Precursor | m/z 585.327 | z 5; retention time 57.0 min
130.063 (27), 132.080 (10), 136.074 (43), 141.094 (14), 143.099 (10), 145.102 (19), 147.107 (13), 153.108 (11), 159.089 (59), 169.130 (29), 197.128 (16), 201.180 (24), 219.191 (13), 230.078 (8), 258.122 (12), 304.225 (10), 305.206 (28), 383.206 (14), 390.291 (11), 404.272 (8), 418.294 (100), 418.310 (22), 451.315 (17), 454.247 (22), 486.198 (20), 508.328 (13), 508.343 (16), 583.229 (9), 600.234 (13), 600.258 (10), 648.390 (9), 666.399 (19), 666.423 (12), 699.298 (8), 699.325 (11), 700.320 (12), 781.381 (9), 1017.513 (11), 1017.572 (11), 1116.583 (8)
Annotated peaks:
y1 +K(+304.21): 451.315
y2 +G: 508.343
y4 +GT: 666.399
b1 +(+304.21)-I: 418.294
y4-H2O: 648.390
internal-PVW: 383.206
internal-PVWA: 454.247
imm. Y: 136.074
imm. W: 159.089
Call: (+304.21)-IPSWNNVVLAYEPVWAIGTGK(+304.21)
Est. probability: 60%
Competing matches: something else (40%)
Observed mass: 2921.599 Da

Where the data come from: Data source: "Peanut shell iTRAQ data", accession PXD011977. Sample origin: Arachis hypogaea. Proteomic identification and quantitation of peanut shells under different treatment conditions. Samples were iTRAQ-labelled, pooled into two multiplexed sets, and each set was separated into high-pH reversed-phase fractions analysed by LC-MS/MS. The protease here was trypsin. Instrument used: TripleTOF 5600.